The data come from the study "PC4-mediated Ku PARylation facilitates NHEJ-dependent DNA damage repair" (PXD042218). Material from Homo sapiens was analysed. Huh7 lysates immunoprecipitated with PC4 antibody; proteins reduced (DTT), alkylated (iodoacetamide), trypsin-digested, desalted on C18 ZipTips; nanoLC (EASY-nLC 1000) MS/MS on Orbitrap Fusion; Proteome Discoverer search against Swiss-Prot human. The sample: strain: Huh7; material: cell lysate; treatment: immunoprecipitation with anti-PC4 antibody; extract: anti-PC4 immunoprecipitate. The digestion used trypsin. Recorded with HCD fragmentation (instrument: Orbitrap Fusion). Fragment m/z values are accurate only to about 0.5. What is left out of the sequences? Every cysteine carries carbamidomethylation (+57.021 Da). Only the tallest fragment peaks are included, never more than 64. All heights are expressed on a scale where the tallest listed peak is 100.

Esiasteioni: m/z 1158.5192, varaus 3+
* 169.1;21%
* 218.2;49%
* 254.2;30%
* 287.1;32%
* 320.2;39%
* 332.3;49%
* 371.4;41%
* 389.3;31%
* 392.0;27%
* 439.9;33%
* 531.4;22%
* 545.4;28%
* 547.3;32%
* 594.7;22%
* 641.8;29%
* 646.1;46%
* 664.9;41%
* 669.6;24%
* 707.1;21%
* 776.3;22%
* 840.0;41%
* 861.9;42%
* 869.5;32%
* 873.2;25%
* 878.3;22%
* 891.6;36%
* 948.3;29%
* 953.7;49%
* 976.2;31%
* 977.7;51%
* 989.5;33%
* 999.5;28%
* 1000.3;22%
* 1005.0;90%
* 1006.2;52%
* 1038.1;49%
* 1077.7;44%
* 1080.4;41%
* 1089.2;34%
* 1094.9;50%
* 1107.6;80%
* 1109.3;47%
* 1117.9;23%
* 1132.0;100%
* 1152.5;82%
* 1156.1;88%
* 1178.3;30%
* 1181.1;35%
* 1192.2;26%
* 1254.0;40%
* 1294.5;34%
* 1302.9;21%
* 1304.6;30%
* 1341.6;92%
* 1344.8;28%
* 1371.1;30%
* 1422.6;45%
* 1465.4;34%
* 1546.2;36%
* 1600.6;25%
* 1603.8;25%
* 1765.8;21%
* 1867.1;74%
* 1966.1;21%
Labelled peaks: b19-H2O++ at 1005.0, parent-H2O+++ at 1152.5, y2 at 218.2, y11 at 1077.7, y24+++ at 861.9, y16++ at 840.0, b9 at 891.6, y28++ or b28++ at 1465.4, b3-H2O at 254.2, y26++ at 1371.1, y27+++ at 948.3, y5 at 545.4, b13-H2O at 1344.8, y8 at 776.3, y17 at 1765.8
Match: SSPICSTTGDDKLCADSACQQNTVTSSGDLVAK 0.90
PTMs: only the fixed ones | Formula: C137H229N41O58S3 | Error: -1.0 ppm | Explained intensity: 24% | Source protein: A-kinase anchor protein 13 (AKAP13, Q12802) | Residues: 649-681 | Neutral mass: 3472.536 Da | Residues the ladder does not order: S1-S6, T8-G9, D10-D16, A18-N22, T23-T25, S26-G28, D29-V31, A32-K33